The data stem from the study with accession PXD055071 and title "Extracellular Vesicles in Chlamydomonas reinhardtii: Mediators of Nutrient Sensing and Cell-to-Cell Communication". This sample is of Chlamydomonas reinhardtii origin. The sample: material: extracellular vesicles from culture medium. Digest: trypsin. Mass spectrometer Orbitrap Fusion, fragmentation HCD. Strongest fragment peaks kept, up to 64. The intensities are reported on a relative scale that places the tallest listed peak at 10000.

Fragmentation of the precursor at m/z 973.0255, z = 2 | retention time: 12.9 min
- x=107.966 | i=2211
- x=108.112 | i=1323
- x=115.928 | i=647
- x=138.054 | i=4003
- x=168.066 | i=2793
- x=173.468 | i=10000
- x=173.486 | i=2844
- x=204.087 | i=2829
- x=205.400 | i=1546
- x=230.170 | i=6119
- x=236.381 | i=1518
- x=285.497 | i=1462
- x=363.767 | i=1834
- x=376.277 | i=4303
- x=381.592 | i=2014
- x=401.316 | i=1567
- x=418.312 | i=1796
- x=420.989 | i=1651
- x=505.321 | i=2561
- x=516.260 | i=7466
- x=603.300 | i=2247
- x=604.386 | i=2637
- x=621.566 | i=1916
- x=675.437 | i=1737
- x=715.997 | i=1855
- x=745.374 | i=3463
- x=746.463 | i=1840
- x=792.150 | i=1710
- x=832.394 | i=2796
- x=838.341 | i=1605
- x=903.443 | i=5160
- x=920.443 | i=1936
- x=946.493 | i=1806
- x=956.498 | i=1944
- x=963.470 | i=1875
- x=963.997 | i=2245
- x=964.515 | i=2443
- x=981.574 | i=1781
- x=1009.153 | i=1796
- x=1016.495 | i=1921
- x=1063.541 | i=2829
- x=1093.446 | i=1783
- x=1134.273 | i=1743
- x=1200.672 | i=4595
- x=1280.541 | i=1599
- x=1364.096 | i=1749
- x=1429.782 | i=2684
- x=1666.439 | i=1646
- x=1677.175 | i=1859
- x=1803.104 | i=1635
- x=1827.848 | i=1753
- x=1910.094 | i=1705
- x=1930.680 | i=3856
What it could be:
#1 [TMT6plex]-GNDSAASAAPQAAVEK[TMT6plex] | 0.99
Molecular formula: C76[13C]8H139N21[15N]2O29 | Bond coverage: 10 of 15 | Source protein: MIR domain-containing protein (CHLRE_16g665450v5, A0A2K3CTW4) | Protein positions: 2881-2896 | Taxon: Chlamydomonas reinhardtii | Measured neutral mass: 1944.036 Da | Order taken from the database: G1-D3, A9-Q11
Annotated peaks:
ion	m/z
cleaved tag	230.170
y1	376.277
y2	505.321
b3	516.260
b4	603.300
y3	604.386
y4	675.437
b6	745.374
y5	746.463
b7	832.394
b8	903.443
precursor-NH3++	964.515
y10	1200.672
y13	1429.782